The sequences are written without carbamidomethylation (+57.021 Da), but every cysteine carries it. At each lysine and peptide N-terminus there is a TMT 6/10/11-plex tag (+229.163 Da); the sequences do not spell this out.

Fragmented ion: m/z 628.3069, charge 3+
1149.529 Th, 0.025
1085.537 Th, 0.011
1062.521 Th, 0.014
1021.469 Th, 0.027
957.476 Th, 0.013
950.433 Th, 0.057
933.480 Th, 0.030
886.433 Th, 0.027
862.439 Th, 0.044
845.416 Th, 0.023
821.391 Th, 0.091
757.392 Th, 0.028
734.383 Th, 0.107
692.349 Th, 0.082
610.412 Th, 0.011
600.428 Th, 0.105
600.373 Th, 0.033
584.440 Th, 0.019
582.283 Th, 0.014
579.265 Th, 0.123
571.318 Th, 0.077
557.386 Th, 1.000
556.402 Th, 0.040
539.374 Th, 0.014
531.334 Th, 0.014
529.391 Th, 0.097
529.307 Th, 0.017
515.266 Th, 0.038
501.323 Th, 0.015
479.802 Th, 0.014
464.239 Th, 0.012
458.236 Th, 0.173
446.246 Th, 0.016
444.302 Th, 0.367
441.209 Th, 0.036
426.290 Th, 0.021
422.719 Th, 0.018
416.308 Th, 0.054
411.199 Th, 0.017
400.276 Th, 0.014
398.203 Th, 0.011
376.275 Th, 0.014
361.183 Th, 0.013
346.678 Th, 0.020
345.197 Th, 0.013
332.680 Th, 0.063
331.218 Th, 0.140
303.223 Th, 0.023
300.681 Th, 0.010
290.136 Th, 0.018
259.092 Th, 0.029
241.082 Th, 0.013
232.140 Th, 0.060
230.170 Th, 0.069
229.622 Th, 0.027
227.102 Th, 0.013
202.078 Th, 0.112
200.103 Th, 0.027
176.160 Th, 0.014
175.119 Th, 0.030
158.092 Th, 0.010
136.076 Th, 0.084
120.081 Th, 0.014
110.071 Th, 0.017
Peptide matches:
  SM[Oxidation]DIEEAQYLPEGR (99%)
Chemical formula: C77[13C]4H128N19[15N]O29S
Mass error: +0.4 ppm
Order not fixed by the main ion series: S1-M2
Assigned peaks:
Y immonium: 136.076
y1-NH3: 158.092
y1: 175.119
y4++: 229.622
tag ion: 230.170
y2: 232.140
y3: 361.183
y7-H2O++: 422.719
y4-NH3: 441.209
y4: 458.236
b2: 464.239
b3-CH4SO: 515.266
y5: 571.318
b3: 579.265
b4: 692.349
y6: 734.383
b5-CH4SO: 757.392
b5: 821.391
y7-NH3: 845.416
y7: 862.439
b6-CH4SO: 886.433
y8: 933.480
b6: 950.433
b7-CH4SO: 957.476
b7: 1021.469
y9: 1062.521
b8-CH4SO: 1085.537
b8: 1149.529

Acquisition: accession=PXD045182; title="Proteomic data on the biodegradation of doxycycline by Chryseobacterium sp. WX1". The biological source of the sample is Chryseobacterium sp. P567. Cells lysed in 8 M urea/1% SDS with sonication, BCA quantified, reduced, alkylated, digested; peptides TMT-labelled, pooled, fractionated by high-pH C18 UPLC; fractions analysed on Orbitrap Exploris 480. Conditions of this sample: strain: WX1; material: cells; time: 24 h; medium: doxycycline degradation medium. The proteins were cleaved with trypsin. The instrument was Orbitrap Exploris 480, and the fragmentation method was HCD.